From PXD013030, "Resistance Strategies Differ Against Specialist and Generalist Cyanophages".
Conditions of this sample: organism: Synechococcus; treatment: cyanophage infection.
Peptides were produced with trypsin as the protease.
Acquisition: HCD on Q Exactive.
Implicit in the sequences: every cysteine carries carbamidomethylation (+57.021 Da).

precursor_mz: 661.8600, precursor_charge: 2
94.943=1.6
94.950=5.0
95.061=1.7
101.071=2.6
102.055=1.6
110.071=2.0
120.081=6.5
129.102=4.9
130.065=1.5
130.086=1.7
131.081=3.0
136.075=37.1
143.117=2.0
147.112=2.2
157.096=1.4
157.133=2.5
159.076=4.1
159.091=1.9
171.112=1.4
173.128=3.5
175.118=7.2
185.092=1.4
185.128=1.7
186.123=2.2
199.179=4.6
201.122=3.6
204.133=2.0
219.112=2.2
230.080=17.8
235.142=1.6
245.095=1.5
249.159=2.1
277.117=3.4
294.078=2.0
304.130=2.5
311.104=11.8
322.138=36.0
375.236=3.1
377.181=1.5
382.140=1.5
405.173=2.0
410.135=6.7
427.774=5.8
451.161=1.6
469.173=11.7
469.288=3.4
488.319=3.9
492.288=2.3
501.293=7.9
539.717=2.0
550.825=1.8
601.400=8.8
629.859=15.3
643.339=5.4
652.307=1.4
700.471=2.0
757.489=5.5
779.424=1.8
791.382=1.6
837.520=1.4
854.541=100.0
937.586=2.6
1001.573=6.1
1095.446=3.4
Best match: SAYM[Oxidation]PGVLLTVR [99%]
Mods: oxidation on M4
Elemental formula: C59H99N15O17S
Mass error: -0.7 ppm
Intensity explained: 73%
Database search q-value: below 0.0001
Measured neutral mass: 1321.705 Da
Order not shown by the fragments: S1-A2, T10-V11
Fragment assignments: 854.541 is y(8)+; 136.075 is Y immonium; 322.138 is b(3)+; 629.859 is precursor-CH4SO++; 311.104 is int. YM[Oxidation]; 469.173 is b(4)+; 601.400 is y(5)+; 501.293 is y(9)++; 175.118 is y(1)+; 1001.573 is y(9)+; 427.774 is y(8)++; 757.489 is y(7)+; 129.102 is int. GV-CO; 159.076 is b(2)+; 488.319 is y(4)+; 201.122 is int. TV; 173.128 is int. TV-CO; 375.236 is y(3)+; 131.081 is a(2)+; 304.130 is b(3)-H2O+; 492.288 is y(9)-H2O++; 405.173 is b(4)-CH4SO+; 700.471 is y(6)+; 451.161 is b(4)-H2O+; 245.095 is int. M[Oxidation]P; 382.140 is int. AYM[Oxidation]; 837.520 is y(8)-NH3+; 157.096 is int. GV